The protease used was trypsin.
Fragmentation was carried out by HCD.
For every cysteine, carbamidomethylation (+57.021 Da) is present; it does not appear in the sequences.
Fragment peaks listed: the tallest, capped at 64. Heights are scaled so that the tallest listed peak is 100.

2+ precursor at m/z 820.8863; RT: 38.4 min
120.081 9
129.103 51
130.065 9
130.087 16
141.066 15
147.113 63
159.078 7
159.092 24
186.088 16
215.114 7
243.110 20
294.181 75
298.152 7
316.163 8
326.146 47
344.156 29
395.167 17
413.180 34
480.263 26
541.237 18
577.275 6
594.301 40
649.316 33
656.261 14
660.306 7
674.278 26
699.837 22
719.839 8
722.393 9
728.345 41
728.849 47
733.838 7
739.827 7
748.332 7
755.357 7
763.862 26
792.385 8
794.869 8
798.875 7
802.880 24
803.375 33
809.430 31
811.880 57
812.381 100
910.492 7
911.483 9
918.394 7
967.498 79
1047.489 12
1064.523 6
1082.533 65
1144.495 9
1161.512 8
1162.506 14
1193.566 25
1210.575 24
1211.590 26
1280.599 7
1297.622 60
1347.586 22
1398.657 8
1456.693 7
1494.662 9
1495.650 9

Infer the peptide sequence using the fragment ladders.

With m/z 820.8863 and charge 2+, the precursor has a neutral mass of 1639.758 Da.

y series, read from the C-terminus, beginning at water plus a proton (19.018):
y1 147.113: +128.095 = K
y2 294.181: +147.068 = F
y3 480.263: +186.082 = W
y4 594.301: +114.038 = N
y5 722.393: +128.092 = K
y6 809.430: +87.037 = S
y7 910.492: +101.062 = T
y8 967.498: +57.006 = G
y9 1082.533: +115.035 = D
y10 1210.575: +128.042 = Q
y11 1297.622: +87.047 = S
y12 1398.657: +101.035 = T
Mass difference, last y ion to MH+: 242.11 = a gap that fits E + L/I, or N + Q (order open)

The b series goes from the N-terminus, and its starting value is a proton (1.007):
b? 186.088: +185.081 = a gap that fits A + N, or G + Q (order open)
b? 243.110: +57.022 = G
b? 344.156: +101.046 = T
b? 674.278: +330.122 = a gap of unknown composition
b? 1047.489: +373.211 = a gap of unknown composition
b? 1161.512: +114.023 = N
b? 1347.586: +186.074 = W
b? 1494.662: +147.076 = F
From the final b ion to the whole peptide (MH+ minus water): 128.09 = K

Reading, N- to C-terminus: [185.081 Da]GTSQDGTSKNWFK (unresolved stretches are given as masses).

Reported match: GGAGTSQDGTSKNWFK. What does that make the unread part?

Gap 185.081 -> GGA (185.080)
The whole peptide comes to 1639.759 Da, against 1639.758 measured.

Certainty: 0.99
Explained peaks:
| m/z | ion |
|---|---|
| 147.113 | y1 |
| 294.181 | y2 |
| 480.263 | y3 |
| 594.301 | y4 |
| 722.393 | y5 |
| 809.430 | y6 |
| 910.492 | y7 |
| 967.498 | y8 |
| 1082.533 | y9 |
| 1210.575 | y10 |
| 1297.622 | y11 |
| 649.316 | y11 2+ |
| 1398.657 | y12 |
| 699.837 | y12 2+ |
| 728.345 | y13 2+ |
| 763.862 | y14 2+ |
| 792.385 | y15 2+ |
| 186.088 | b3 |
| 243.110 | b4 |
| 344.156 | b5 |
| 674.278 | b8 |
| 1047.489 | b12 |
| 1161.512 | b13 |
| 1347.586 | b14 |
| 1494.662 | b15 |
| 129.103 | y1-H2O |
| 130.087 | y1-NH3 |
| 577.275 | y4-NH3 |
| 1064.523 | y9-H2O |
| 1193.566 | y10-NH3 |
| 1280.599 | y11-NH3 |
| 719.839 | y13-NH3 2+ |
| 755.357 | y14-NH3 2+ |
| 326.146 | b5-H2O |
| 413.180 | b6-H2O |
| 541.237 | b7-H2O |
| 656.261 | b8-H2O |
| 1144.495 | b13-NH3 |
| 215.114 | a4 |
| 316.163 | a5 |
| 811.880 | parent-H2O 2+ |
| 812.381 | parent-NH3 2+ |
| 120.081 | immonium F |
| 159.092 | immonium W |
| 728.849 | y13 2+ isotope |